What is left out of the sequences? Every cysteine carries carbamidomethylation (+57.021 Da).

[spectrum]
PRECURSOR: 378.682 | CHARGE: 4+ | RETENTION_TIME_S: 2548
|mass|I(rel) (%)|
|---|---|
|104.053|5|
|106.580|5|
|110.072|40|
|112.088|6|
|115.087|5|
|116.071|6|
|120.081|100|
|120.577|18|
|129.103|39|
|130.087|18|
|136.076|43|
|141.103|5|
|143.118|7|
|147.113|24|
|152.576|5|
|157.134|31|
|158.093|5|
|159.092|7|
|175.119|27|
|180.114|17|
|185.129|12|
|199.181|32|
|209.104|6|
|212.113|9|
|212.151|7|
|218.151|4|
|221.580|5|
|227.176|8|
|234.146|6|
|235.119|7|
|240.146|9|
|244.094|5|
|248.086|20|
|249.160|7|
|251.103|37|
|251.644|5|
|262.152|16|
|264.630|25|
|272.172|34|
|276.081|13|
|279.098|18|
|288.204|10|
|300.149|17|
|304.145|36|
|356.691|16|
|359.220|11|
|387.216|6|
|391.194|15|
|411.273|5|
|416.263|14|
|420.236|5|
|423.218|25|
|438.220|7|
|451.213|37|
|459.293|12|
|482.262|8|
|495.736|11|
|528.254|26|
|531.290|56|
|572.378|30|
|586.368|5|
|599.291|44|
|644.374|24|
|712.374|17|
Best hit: RM[+15.9949]FADYLAHESR
Match confidence: high
Chemical formula: C65H98N20O20S; Monoisotopic mass: 1510.6987 Da; Explained intensity: 56%; Cleavages seen: 10 of 11; Neutral mass: 1510.699 Da; Stretches of unproven order: R1-M2
Matched peaks: {"104.053": "immonium M", "110.072": "immonium H", "112.088": "immonium R-NH3", "120.081": "immonium F", "136.076": "immonium Y", "152.576": "b2++", "157.134": "internal LA-CO", "158.093": "y1-NH3", "175.119": "y1", "185.129": "internal LA", "209.104": "internal AH", "240.146": "b2-CH4SO", "251.103": "internal DY-CO", "262.152": "y2", "264.630": "y4++", "279.098": "internal DY", "300.149": "y5++", "304.145": "b2", "356.691": "y6++", "387.216": "b3-CH4SO", "391.194": "y3", "423.218": "a3", "438.220": "y7++", "451.213": "b3", "495.736": "y8++", "528.254": "y4", "599.291": "y5", "712.374": "y6"}

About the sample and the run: organism=Homo sapiens. The sample: material: bladder tissue; method: LC-MS/MS, Q Exactive HF. Fragmentation mode: HCD.